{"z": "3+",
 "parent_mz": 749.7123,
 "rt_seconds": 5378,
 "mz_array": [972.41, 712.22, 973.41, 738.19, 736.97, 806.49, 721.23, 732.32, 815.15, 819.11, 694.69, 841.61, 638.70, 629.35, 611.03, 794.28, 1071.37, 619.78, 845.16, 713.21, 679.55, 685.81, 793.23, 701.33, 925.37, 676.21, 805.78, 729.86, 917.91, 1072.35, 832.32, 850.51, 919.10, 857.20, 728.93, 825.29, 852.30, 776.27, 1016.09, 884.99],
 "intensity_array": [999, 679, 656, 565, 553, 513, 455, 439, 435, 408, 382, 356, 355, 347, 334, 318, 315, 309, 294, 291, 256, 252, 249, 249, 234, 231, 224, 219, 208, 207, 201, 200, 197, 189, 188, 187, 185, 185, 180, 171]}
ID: MKEASGPINFTVFLTMFGEK
Confidence: 0.90
Modified residues: none | Formula: C103H159N23O29S2 | Precursor error: +1.6 ppm | Explained intensity: 35% | Cleavages seen: 6 of 19 | Observed mass: 2246.115 Da | Residues whose order the peaks leave open: M1-P7, I8-T11, M16-K20
Fragment assignments: {"611.03": "y5", "638.70": "b12 2+", "701.33": "b7", "712.22": "y6", "713.21": "y6 isotope", "819.11": "b15 2+", "825.29": "y7", "972.41": "y8", "973.41": "y8 isotope", "1071.37": "y9", "1072.35": "y9 isotope"}

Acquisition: Proteins were cut into peptides with trypsin. Ions fragmented via CID. Fragments were measured at unit resolution, so match them within 0.5 m/z.